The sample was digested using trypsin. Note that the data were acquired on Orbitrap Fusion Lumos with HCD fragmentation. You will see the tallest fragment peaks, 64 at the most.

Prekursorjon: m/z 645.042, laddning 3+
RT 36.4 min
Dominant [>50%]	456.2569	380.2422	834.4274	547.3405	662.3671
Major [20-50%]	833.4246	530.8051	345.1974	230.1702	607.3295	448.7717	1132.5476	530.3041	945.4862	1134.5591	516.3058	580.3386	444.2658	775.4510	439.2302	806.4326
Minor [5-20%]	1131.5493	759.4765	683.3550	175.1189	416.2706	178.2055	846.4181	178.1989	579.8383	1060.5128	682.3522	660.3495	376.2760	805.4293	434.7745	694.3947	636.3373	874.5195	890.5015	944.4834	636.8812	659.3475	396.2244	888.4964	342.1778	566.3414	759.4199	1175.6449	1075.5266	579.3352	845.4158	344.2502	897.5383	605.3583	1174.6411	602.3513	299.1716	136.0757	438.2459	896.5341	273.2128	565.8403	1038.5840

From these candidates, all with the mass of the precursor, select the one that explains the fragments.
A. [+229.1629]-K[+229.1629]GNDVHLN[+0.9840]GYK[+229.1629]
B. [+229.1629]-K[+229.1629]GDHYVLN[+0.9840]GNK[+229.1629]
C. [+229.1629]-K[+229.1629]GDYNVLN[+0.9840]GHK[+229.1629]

The answer is B. Tally of matched b and y ions: 3 for A, 12 for B and 5 for C.

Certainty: 0.99
Assignments: 136.0757 imm Y; 230.1702 intact tag; 376.2760 y1; 380.2422 b3^2; 448.7717 b4^2; 530.3041 b5^2; 530.8051 b5^2+i; 547.3405 y3; 579.8383 b6^2; 636.3373 y9-H2O^2; 662.3671 y4; 759.4765 b3; 775.4510 y5; 874.5195 y6; 896.5341 b4; 897.5383 b4+i; 1174.6411 y8; 1175.6449 y8+i